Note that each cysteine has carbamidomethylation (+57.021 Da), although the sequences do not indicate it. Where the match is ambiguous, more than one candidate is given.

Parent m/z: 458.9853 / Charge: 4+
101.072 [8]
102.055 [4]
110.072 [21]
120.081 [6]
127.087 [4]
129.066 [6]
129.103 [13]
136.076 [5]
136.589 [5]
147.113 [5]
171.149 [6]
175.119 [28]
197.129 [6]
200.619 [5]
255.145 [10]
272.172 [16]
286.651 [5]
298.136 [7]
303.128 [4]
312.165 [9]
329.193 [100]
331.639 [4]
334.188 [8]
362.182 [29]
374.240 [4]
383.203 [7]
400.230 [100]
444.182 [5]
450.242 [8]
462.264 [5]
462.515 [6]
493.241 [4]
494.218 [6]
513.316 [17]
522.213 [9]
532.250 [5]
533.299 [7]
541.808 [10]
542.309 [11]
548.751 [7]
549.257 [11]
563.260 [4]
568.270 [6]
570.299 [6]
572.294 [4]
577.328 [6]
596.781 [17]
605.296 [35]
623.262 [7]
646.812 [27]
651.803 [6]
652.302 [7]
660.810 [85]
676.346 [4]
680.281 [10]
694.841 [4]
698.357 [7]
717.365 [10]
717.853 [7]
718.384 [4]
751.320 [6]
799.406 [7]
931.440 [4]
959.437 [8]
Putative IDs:
- [Gln->pyro-Glu]-QLHCTGALRDGQLAGPR [confident, 99%]
Modifications: cyclisation to pyroglutamate on the N-terminus; Formula: C76H125N27O24S; Calculated monoisotopic mass: 1831.9111 Da; Precursor mass error: +0.5 ppm; Matched intensity: 70%; From protein: Prolyl hydroxylase EGLN3 (EGLN3, Q9H6Z9); Protein positions: 49-65; Precursor neutral mass: 1831.912 Da; Stretches of unproven order: Q1-H3, L8-D10
Labelled peaks:
101.072 → immonium Q
110.072 → immonium H
129.066 → internal-GA
136.589 → y2 2+
175.119 → y1
197.129 → a2
200.619 → y4 2+
255.145 → y2-NH3
272.172 → y2
303.128 → b5-H2O 2+
312.165 → y3-NH3
329.193 → y3
331.639 → b6-H2O 2+
334.188 → a3
362.182 → b3
383.203 → y4-NH3
400.230 → y4
494.218 → a4
513.316 → y5
522.213 → b4
533.299 → y10-NH3 2+
541.808 → y10 2+
542.309 → y10 2+ iso1
568.270 → b10 2+
577.328 → y11 2+
596.781 → b11 2+
623.262 → b5
651.803 → b12-H2O 2+
652.302 → b12-NH3 2+
660.810 → b12 2+
680.281 → b6
751.320 → b7

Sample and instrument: Sample source (organism): Homo sapiens. Recorded for this sample: strain: HEK293T; medium: DMEM with 10% fetal calf serum and 2 mM glutamine; method: Q Exactive, HCD, label-free. Peptides were generated by digestion with trypsin. The technique used to fragment the peptides was HCD.